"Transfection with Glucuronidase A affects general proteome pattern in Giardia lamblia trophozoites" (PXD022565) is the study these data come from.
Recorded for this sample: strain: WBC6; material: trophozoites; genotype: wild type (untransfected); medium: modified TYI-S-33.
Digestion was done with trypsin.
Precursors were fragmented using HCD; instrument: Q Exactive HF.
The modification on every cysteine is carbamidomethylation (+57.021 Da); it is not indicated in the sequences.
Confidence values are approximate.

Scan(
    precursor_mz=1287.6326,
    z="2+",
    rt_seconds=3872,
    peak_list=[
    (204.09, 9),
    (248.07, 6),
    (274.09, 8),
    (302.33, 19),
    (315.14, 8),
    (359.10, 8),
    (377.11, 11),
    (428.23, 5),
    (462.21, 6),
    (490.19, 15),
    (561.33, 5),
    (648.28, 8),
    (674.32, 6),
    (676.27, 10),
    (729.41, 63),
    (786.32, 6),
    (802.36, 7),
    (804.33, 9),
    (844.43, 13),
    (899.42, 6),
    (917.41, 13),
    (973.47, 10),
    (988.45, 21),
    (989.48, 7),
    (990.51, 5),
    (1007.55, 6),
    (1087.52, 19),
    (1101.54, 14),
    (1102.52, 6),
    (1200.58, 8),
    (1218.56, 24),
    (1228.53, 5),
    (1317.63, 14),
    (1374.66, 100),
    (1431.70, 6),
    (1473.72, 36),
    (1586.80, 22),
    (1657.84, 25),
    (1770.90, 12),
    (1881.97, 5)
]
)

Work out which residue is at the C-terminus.
K, that is, lysine.

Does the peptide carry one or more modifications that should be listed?
No, none to report.

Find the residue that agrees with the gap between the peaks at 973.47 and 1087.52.
The observed gap, 114.05, agrees with the residue mass of asparagine (N), 114.04.

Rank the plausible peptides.
CSELWQLALVGVMNEDPASDVIK
Posterior probability: 99%
Not ruled out: none

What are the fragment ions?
[(561.33, "y5"), (729.41, "y7"), (844.43, "y8"), (973.47, "y9"), (1087.52, "y10"), (1218.56, "y11"), (1317.63, "y12"), (1374.66, "y13"), (1473.72, "y14"), (1586.80, "y15"), (1657.84, "y16"), (1770.90, "y17"), (248.07, "b2"), (377.11, "b3"), (490.19, "b4"), (676.27, "b5"), (804.33, "b6"), (917.41, "b7"), (988.45, "b8"), (1101.54, "b9"), (1881.97, "y18-NH3"), (359.10, "b3-H2O"), (786.32, "b6-H2O"), (899.42, "b7-H2O"), (648.28, "a5"), (315.14, "int(WQ)"), (428.23, "int(LWQ)")]

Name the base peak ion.
m/z 1374.66 is y13: the last 13 residues (GVMNEDPASDVIK), charge 1+.

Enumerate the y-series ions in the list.
y5, y7, y8, y9, y10, y11, y12, y13, y14, y15, y16 and y17.

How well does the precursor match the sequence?
The calculated value is m/z 1287.6326, and the resulting error is 0.0 ppm.